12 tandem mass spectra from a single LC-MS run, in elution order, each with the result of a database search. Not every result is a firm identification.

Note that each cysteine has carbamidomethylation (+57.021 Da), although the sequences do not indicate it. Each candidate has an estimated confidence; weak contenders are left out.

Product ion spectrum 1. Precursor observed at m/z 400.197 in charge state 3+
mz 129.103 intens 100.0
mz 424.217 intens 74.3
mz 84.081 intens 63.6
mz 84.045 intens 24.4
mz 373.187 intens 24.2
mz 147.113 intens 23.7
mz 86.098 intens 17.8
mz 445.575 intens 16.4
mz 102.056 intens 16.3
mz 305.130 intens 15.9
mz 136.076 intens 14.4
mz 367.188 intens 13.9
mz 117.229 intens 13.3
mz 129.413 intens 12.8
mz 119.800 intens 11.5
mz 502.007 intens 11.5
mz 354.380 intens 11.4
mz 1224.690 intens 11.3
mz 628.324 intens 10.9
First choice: none found

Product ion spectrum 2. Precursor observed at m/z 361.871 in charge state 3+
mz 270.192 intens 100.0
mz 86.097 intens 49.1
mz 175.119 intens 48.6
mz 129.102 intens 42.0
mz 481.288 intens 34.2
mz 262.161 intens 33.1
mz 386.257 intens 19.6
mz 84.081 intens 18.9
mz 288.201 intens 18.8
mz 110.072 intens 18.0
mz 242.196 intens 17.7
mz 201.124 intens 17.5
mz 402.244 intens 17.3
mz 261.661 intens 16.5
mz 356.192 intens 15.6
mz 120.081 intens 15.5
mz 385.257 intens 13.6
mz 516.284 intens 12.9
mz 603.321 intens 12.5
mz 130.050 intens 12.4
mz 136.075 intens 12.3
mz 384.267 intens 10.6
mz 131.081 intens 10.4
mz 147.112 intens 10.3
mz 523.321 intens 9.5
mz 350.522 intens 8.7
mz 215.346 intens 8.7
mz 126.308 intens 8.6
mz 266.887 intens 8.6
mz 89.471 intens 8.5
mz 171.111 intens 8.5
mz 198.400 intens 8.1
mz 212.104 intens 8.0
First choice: RIPNSNNIR (90%)
Peak assignments: imm(L/I) = 86.10, y1+ = 175.12, internal-PN = 212.10, a2+ = 242.20, b2+ = 270.19, y2+ = 288.20, parent-NH3+++ = 356.19, y3+ = 402.24, b4+ = 481.29, y4+ = 516.28, y5+ = 603.32

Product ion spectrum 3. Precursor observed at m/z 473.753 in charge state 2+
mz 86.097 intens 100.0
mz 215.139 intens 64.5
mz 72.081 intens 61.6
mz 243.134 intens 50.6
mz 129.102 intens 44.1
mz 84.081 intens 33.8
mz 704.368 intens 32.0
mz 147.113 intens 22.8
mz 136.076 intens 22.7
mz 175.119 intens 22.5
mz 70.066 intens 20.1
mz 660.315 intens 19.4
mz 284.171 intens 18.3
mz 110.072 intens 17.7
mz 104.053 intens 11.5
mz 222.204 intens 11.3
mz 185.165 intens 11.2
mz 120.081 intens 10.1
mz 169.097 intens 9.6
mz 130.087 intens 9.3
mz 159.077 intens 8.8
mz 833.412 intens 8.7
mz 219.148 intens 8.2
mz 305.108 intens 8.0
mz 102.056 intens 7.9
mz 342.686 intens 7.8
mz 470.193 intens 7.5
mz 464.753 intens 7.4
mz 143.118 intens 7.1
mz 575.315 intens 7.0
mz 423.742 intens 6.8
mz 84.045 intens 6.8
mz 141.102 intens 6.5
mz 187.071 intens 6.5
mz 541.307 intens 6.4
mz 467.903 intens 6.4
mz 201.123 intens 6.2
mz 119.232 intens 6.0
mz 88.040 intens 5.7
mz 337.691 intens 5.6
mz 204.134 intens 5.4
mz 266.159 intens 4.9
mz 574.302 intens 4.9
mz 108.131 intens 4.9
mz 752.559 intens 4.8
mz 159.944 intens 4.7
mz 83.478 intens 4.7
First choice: LEYSVAHK (80%)
Peak assignments: imm(V) = 72.08, imm(E-H2O) = 84.05, imm(K-NH3) = 84.08, imm(L/I) = 86.10, imm(E) = 102.06, imm(H) = 110.07, y1-H2O+ = 129.10, y1-NH3+ = 130.09, imm(Y) = 136.08, y1+ = 147.11, a2+ = 215.14, b2+ = 243.13, y2-H2O+ = 266.16, y2+ = 284.17, y5+ = 541.31, y6+ = 704.37, y7+ = 833.41

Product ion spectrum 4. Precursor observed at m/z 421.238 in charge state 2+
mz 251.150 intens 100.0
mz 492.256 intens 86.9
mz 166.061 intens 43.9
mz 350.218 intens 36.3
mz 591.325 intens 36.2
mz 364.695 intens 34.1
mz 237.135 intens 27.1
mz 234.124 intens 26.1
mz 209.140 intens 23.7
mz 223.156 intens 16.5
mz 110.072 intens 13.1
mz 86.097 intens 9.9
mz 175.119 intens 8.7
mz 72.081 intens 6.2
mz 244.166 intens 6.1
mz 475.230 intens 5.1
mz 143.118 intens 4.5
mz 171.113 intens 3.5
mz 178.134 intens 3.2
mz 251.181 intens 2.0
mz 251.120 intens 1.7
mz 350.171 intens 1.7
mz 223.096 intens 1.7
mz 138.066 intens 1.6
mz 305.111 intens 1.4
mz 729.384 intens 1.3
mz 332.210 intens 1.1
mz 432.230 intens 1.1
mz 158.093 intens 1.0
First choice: IHVPGYR (65%)
Peak assignments: imm(V) = 72.08, imm(L/I) = 86.10, imm(H) = 110.07, y1-NH3+ = 158.09, y1+ = 175.12, internal-HV-CO = 209.14, a2+ = 223.16, internal-HV = 237.14, b2+ = 251.15, b3-H2O+ = 332.21, b3+ = 350.22, y6++ = 364.70, y4-NH3+ = 475.23, y4+ = 492.26, y5+ = 591.33

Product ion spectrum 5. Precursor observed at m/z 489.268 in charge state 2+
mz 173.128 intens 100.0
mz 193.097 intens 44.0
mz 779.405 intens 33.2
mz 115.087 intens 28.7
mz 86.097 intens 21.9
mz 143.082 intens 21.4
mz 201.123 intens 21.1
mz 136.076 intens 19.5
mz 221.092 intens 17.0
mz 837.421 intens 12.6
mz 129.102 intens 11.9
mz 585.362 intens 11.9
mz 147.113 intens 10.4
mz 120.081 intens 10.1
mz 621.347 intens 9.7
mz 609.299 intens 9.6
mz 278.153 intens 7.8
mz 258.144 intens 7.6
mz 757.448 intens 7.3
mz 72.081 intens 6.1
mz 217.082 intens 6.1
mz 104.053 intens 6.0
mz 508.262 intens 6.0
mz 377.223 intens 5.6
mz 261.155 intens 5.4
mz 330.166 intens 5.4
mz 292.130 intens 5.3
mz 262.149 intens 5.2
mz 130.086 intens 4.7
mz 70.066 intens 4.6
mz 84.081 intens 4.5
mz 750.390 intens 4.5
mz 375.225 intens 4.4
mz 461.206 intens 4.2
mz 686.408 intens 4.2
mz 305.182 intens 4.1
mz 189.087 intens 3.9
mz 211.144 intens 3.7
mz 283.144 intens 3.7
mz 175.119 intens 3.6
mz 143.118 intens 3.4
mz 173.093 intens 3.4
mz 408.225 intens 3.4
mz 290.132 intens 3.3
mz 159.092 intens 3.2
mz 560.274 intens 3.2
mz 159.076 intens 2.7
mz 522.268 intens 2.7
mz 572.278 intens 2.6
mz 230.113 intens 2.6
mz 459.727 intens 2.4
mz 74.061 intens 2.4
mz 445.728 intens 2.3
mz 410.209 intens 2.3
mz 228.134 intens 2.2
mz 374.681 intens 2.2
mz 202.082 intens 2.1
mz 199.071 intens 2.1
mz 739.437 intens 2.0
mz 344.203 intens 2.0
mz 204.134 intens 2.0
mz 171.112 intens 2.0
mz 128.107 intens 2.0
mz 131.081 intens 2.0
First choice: GYATPLIDK (85%)
Peak assignments: imm(P) = 70.07, imm(T) = 74.06, imm(K-NH3) = 84.08, imm(L/I) = 86.10, y1-H2O+ = 129.10, y1-NH3+ = 130.09, imm(Y) = 136.08, y1+ = 147.11, a2+ = 193.10, b2+ = 221.09, b3+ = 292.13, y3+ = 375.23, y5+ = 585.36, y6+ = 686.41, y7-H2O+ = 739.44, y7+ = 757.45
Further peaks fit a co-eluting peptide: AASELMVMK/2 at m/z 490.25, with b2+ = 143.08, b3+ = 230.11, y2+ = 278.15, y3+ = 377.22, y4+ = 508.26, y5+ = 621.35, y6+ = 750.39, y7+ = 837.42

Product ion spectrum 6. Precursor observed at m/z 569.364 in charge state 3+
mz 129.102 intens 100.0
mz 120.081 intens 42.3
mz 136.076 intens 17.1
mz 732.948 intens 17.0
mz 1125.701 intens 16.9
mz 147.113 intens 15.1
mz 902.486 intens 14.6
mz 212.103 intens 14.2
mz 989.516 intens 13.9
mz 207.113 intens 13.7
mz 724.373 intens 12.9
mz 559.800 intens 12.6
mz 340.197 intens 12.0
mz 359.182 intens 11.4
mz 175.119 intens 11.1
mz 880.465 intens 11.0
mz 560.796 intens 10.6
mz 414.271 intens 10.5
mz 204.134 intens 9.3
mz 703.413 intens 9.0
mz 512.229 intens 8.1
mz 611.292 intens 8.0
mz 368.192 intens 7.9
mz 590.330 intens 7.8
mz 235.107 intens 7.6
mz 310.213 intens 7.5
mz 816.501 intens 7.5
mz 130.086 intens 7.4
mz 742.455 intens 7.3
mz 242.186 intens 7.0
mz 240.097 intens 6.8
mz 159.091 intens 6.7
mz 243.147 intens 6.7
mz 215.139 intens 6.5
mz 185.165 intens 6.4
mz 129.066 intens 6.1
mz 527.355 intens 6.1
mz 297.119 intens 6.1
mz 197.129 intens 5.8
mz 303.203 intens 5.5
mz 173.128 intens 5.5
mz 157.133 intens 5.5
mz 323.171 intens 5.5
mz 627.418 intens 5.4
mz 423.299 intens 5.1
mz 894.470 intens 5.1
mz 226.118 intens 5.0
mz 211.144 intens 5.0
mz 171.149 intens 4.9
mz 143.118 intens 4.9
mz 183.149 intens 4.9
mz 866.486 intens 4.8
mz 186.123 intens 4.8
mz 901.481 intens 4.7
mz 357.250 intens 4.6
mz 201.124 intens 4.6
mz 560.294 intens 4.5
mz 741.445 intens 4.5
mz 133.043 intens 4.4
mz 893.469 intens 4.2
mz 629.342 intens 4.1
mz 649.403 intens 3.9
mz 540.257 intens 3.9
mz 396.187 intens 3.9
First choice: IKPNKPIVIITWVGK (98%)
Peak assignments: y1-H2O+ = 129.10, y1-NH3+ = 130.09, y1+ = 147.11, imm(W) = 159.09, y2-H2O+ = 186.12, y2+ = 204.13, b2+ = 242.19, y3+ = 303.20, y5+ = 590.33, y6+ = 703.41, y13++ = 732.95, y7+ = 816.50, y10+ = 1125.70

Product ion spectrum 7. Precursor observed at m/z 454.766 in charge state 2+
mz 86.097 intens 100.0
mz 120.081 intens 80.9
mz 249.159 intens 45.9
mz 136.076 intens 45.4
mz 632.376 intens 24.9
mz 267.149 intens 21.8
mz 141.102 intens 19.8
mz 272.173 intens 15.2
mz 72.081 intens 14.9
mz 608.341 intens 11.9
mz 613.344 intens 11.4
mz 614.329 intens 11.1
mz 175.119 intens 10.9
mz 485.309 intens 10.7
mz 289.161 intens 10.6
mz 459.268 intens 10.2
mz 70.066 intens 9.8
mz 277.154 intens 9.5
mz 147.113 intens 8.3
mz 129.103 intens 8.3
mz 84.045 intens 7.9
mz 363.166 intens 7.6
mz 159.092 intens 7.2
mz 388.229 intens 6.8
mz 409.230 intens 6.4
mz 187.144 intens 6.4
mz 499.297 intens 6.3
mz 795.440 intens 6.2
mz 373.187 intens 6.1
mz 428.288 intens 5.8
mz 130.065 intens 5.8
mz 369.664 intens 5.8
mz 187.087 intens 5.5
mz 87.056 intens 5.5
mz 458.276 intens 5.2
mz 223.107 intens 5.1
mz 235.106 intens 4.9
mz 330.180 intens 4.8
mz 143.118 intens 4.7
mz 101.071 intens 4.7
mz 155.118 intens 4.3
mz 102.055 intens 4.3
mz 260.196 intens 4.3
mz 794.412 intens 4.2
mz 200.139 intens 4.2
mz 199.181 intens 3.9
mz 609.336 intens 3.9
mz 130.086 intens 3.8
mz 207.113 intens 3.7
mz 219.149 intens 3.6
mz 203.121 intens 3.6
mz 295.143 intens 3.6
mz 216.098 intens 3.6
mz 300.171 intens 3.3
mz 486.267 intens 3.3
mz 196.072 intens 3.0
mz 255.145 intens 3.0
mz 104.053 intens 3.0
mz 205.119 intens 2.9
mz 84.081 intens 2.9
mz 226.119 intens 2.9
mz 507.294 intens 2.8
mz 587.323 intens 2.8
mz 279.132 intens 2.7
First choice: LYFGPAIK (90%)
Peak assignments: imm(P) = 70.07, imm(K-NH3) = 84.08, imm(L/I) = 86.10, imm(F) = 120.08, y1-H2O+ = 129.10, y1-NH3+ = 130.09, imm(Y) = 136.08, y1+ = 147.11, internal-GPA = 226.12, a2+ = 249.16, y2+ = 260.20, b2+ = 277.15, internal-FGPA = 373.19, y4+ = 428.29, y5+ = 485.31, y6+ = 632.38, y7+ = 795.44
Further peaks fit a co-eluting peptide: FSIIQNAQAVGGR/3 at m/z 454.25, with y1+ = 175.12, b2+ = 235.11, y3+ = 289.16, y4+ = 388.23, y5+ = 459.27, y6+ = 587.32

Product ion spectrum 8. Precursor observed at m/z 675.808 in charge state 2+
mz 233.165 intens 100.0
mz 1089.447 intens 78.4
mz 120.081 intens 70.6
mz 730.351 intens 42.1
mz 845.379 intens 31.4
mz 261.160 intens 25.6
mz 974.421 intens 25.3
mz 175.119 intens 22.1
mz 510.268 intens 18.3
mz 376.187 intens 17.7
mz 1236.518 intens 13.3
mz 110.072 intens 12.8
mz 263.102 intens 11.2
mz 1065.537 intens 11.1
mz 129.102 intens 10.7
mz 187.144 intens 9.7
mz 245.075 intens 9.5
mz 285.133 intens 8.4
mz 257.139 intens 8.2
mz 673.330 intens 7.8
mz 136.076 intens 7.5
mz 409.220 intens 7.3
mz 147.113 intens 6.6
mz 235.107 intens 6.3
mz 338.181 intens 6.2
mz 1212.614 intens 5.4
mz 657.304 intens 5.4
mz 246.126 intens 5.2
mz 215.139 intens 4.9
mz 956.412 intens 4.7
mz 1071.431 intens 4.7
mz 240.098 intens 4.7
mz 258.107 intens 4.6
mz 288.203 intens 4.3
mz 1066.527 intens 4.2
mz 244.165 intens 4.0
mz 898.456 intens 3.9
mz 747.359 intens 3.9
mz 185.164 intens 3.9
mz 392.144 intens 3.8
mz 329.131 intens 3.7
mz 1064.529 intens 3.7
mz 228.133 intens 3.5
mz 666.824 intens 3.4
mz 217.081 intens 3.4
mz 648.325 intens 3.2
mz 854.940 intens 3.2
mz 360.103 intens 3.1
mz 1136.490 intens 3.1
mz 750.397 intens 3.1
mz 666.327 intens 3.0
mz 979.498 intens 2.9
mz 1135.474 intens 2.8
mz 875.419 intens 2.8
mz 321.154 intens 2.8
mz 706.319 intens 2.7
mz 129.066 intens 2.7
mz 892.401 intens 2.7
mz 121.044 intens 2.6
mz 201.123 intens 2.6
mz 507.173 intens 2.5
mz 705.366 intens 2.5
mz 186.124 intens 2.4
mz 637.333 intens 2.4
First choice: no reliable match

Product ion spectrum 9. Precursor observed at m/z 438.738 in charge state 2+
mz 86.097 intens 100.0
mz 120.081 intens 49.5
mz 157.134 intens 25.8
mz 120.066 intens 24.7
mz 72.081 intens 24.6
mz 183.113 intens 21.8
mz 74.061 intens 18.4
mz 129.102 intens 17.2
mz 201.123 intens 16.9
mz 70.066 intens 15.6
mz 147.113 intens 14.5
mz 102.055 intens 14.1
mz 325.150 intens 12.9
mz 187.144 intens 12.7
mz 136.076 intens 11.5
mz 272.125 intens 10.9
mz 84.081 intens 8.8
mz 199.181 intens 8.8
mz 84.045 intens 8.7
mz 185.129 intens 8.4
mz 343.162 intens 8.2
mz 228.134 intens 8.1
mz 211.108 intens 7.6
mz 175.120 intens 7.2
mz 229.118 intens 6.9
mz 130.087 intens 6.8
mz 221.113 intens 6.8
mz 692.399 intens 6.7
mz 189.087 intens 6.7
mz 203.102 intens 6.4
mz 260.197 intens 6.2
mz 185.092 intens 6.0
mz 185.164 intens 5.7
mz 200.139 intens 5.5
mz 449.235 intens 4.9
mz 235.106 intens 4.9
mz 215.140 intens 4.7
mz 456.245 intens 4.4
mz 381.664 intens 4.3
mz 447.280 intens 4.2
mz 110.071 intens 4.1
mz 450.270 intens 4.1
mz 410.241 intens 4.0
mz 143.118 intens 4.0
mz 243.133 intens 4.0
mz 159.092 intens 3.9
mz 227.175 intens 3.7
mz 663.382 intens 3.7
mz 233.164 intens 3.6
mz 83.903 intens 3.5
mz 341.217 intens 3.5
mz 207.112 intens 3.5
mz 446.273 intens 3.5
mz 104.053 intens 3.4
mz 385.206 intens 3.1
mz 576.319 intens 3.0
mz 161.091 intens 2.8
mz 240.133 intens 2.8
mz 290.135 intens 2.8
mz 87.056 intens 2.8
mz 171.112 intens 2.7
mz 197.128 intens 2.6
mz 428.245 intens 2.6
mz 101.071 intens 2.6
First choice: EVNLISTT (70%)
Peak assignments: imm(V) = 72.08, imm(T) = 74.06, imm(E-H2O) = 84.05, imm(L/I) = 86.10, imm(N) = 87.06, a1+ = 102.06, y1+ = 120.07, a2+ = 201.12, y2-H2O+ = 203.10, b2-H2O+ = 211.11, y2+ = 221.11, b2+ = 229.12, y3-H2O+ = 290.14, b3-H2O+ = 325.15, internal-NLI = 341.22, b3+ = 343.16, b4+ = 456.25

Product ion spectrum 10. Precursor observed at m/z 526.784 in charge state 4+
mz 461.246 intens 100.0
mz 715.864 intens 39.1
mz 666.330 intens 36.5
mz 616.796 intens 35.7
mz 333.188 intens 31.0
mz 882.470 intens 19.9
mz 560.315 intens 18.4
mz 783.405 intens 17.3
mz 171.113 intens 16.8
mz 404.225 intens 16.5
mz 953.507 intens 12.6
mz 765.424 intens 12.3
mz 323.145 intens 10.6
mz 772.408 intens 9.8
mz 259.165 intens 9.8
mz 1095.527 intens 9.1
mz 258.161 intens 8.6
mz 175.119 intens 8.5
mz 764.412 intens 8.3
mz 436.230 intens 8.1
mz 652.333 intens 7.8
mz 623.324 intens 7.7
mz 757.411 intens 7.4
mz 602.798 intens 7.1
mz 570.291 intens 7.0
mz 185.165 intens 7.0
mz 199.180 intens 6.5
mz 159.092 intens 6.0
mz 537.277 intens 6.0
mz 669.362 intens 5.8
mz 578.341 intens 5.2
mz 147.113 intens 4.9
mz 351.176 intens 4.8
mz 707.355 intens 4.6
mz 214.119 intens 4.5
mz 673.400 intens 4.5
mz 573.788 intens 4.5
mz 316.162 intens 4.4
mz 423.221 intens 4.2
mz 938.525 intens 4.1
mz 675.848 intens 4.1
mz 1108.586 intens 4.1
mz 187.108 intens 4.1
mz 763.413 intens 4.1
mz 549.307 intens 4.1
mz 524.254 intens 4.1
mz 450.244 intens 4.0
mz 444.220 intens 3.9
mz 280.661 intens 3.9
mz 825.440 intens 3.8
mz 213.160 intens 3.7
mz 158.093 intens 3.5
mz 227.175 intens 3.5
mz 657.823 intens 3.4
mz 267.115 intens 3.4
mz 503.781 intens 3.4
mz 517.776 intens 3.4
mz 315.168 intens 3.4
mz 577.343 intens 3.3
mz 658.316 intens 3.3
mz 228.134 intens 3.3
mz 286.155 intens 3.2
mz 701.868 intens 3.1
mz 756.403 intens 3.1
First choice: unidentified

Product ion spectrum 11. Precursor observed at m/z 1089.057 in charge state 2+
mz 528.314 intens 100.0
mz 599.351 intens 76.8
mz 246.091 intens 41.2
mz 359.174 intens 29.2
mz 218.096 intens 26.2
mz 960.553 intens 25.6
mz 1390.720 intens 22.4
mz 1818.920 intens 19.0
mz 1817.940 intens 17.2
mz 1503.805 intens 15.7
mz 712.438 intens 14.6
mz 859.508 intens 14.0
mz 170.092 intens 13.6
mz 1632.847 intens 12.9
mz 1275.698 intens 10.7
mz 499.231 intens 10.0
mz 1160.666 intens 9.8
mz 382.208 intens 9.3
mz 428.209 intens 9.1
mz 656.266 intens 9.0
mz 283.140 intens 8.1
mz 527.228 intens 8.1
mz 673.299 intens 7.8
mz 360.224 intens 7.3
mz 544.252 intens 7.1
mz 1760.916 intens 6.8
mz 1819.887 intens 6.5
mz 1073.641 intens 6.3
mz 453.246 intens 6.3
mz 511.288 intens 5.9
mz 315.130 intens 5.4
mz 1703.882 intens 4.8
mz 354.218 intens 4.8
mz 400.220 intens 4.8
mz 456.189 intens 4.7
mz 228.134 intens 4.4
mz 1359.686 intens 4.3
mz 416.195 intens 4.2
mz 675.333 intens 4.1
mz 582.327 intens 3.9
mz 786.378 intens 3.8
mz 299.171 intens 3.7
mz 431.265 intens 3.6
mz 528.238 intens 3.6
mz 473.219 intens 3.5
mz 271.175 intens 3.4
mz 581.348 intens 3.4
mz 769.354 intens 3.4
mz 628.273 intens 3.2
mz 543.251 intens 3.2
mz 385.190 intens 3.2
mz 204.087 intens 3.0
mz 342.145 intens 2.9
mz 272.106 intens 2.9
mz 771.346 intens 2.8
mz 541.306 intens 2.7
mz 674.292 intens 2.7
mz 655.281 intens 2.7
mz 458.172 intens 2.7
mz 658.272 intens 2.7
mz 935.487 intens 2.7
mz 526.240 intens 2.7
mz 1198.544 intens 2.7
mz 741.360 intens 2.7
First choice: not identified

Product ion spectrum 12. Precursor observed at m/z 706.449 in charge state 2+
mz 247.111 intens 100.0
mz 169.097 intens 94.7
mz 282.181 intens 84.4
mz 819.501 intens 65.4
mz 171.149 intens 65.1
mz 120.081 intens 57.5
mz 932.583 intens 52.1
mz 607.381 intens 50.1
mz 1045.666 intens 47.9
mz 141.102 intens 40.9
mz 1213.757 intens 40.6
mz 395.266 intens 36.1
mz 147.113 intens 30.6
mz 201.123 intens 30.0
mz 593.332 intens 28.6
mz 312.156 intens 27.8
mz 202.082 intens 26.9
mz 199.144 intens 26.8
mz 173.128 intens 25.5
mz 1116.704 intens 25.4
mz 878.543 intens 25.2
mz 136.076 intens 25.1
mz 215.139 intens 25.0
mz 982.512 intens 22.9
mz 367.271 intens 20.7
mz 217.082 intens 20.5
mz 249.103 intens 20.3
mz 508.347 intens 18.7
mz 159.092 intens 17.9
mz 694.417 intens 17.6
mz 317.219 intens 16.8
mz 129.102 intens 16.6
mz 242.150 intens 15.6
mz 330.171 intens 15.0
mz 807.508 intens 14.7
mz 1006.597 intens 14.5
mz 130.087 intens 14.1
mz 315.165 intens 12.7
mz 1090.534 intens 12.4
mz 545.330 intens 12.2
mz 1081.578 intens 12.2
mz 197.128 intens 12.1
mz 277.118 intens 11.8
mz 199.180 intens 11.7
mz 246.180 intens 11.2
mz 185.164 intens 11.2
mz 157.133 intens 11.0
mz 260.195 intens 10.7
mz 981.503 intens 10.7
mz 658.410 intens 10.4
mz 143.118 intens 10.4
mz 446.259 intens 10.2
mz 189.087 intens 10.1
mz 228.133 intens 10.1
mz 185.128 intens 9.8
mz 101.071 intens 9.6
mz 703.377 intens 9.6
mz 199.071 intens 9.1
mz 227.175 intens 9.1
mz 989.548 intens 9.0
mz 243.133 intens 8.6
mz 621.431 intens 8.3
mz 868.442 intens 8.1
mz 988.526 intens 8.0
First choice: VVPALILLFEGLK (99%)
Peak assignments: imm(F) = 120.08, y1-H2O+ = 129.10, y1-NH3+ = 130.09, y1+ = 147.11, a2+ = 171.15, b2+ = 199.14, y2+ = 260.20, internal-PAL = 282.18, y3+ = 317.22, internal-PALI = 395.27, y4+ = 446.26, internal-PALIL = 508.35, y5+ = 593.33, y11++ = 607.38, internal-PALILL = 621.43, y7+ = 819.50, y8+ = 932.58, y9+ = 1045.67, y10+ = 1116.70, y11+ = 1213.76

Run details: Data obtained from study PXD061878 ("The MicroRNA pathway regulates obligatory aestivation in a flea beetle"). The sample was sourced from Psylliodes chrysocephalus. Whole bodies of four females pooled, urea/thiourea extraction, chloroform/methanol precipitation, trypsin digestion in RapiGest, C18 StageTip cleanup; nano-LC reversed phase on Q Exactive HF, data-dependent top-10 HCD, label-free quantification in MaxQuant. Sample details: material: whole body, adult females (pool of 4). Protein digestion was performed with trypsin. Peptide fragmentation: HCD.